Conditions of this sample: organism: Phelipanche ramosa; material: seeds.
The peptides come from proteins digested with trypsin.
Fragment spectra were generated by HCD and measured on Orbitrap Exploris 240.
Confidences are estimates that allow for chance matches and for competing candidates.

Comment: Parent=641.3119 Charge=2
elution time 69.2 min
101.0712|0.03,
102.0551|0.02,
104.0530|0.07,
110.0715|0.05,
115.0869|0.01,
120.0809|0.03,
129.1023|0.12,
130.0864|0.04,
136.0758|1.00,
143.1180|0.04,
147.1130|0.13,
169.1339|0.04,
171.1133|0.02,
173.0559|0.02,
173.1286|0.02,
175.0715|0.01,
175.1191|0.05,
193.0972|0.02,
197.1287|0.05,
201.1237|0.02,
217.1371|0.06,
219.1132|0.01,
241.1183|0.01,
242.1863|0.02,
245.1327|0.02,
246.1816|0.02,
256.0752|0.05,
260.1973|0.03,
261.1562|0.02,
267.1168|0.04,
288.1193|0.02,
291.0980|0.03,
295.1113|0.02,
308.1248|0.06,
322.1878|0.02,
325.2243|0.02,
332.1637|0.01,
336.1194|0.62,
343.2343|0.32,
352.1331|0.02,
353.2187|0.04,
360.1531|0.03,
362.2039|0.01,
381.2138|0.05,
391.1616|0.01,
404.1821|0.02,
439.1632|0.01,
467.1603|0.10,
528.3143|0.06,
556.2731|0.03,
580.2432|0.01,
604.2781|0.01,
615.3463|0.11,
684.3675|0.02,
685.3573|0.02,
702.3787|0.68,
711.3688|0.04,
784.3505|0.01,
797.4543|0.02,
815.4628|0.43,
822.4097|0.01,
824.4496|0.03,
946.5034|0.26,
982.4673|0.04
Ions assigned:
  147.1130 y1+ +K
  246.1816 y2+ +V
  343.2343 y3+ +P
  528.3143 y5+ +GQ
  615.3463 y6+ +S
  702.3787 y7+ +S
  815.4628 y8+ +I
  946.5034 y9+ +M
  173.0559 b2+ +DG
  336.1194 b3+ +Y
  467.1603 b4+ +M
  580.2432 b5+ +I
  129.1023 y1-H2O+
  130.0864 y1-NH3+
  325.2243 y3-H2O+
  684.3675 y7-H2O+
  685.3573 y7-NH3+
  797.4543 y8-H2O+
  308.1248 a3+
  439.1632 a4+
  169.1339 internal PV-CO
  173.1286 internal IS-CO
  175.0715 internal SS
  197.1287 internal PV
  201.1237 internal IS
  217.1371 internal MI-CO
  245.1327 internal MI
  267.1168 internal YM-CO
  295.1113 internal YM
  332.1637 internal MIS
  352.1331 internal GYM
  360.1531 internal SSGQ
  101.0712 imm Q
  104.0530 imm M
  136.0758 imm Y
Best hit: DGYMISSGQPVK (almost certain)
Molecular formula: C55H88N14O19S; Error: +1.7 ppm; Explained intensity: 86%; Bonds covered: 9 of 11; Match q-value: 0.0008; Measured neutral mass: 1280.609 Da; Residues the ladder does not order: D1-G2, G8-Q9